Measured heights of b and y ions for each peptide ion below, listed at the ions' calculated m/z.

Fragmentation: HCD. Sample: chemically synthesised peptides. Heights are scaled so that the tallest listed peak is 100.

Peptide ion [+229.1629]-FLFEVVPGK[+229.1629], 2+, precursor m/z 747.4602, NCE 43
376.276 20 <y(1)>
377.239 54 <b(1)>
433.297 7 <y(2)>
490.323 29 <b(2)>
530.350 100 <y(3)>
629.418 15 <y(4)>
637.391 13 <b(3)>
728.487 3 <y(5)>
766.434 43 <b(4)>
857.529 2 <y(6)>
865.502 19 <b(5)>
964.570 8 <b(6)>
1004.598 2 <y(7)>

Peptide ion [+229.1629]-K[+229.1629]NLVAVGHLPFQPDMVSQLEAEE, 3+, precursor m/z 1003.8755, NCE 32
148.060 7 <y(1)>
277.103 6 <y(2)>
348.140 6 <y(3)>
407.781 4 <b(3)++>
457.315 5 <b(4)++>
477.183 3 <y(4)>
492.834 11 <b(5)++>
542.368 10 <b(6)++>
570.879 18 <b(7)++>
587.428 5 <b(1)>
590.267 5 <y(5)>
639.408 64 <b(8)++>
695.950 100 <b(9)++>
744.477 5 <b(10)++>
818.011 19 <b(11)++>
882.040 85 <b(12)++>
913.624 5 <b(4)>
988.080 30 <b(14)++>
1053.600 32 <b(15)++>
1083.729 9 <b(6)>
1103.135 36 <b(16)++>
1140.750 7 <b(7)>
1146.651 10 <b(17)++>
1210.680 21 <b(18)++>
1267.222 11 <b(19)++>
1277.809 13 <b(8)>
1331.743 9 <b(20)++>
1390.893 25 <b(9)>

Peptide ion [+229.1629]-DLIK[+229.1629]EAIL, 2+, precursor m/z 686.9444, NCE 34
245.186 2 <y(2)>
345.197 24 <b(1)>
458.281 15 <b(2)>
464.815 15 <b(4)++>
514.849 1 <y(7)++>
529.337 55 <b(5)++>
564.855 100 <b(6)++>
571.365 13 <b(3)>
621.397 62 <b(7)++>
802.524 7 <y(5)>
915.608 4 <y(6)>
1028.692 5 <y(7)>
1057.666 1 <b(5)>

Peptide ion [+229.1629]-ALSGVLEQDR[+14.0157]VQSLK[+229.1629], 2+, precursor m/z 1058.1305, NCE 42
301.207 100 <b(1)>
376.276 43 <y(1)>
414.291 47 <b(2)>
489.360 14 <y(2)>
501.323 30 <b(3)>
558.345 52 <b(4)>
576.392 21 <y(3)>
608.864 5 <y(8)++>
657.413 44 <b(5)>
704.450 20 <y(4)>
770.497 26 <b(6)>
803.519 13 <y(5)>
899.540 18 <b(7)>
973.636 25 <y(6)>
1027.599 5 <b(8)>
1142.625 15 <b(9)>
1216.721 4 <y(8)>

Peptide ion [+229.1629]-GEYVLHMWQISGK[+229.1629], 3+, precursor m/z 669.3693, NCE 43
287.192 2 <b(1)>
376.276 14 <y(1)>
416.234 19 <b(2)>
433.297 22 <y(2)>
464.758 28 <b(6)++>
520.329 46 <y(3)>
530.278 4 <b(7)++>
579.298 49 <b(3)>
623.318 2 <b(8)++>
633.413 28 <y(4)>
678.366 91 <b(4)>
687.347 3 <b(9)++>
761.472 10 <y(5)>
791.450 100 <b(5)>
928.509 5 <b(6)>
947.551 10 <y(6)>
1078.592 3 <y(7)>

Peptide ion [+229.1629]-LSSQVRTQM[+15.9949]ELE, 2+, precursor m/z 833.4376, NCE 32
148.060 7 <y(1)>
261.145 16 <y(2)>
343.254 71 <b(1)>
430.286 25 <b(2)>
450.777 22 <b(6)++>
501.301 10 <b(7)++>
517.318 13 <b(3)>
537.222 3 <y(4)>
565.330 28 <b(8)++>
638.848 12 <b(9)++>
645.377 43 <b(4)>
703.369 100 <b(10)++>
744.445 54 <b(5)>
759.911 90 <b(11)++>
900.546 9 <b(6)>
922.430 9 <y(7)>
1001.594 3 <b(7)>
1021.498 7 <y(8)>
1129.653 10 <b(8)>
1149.557 6 <y(9)>
1236.589 12 <y(10)>
1323.621 41 <y(11)>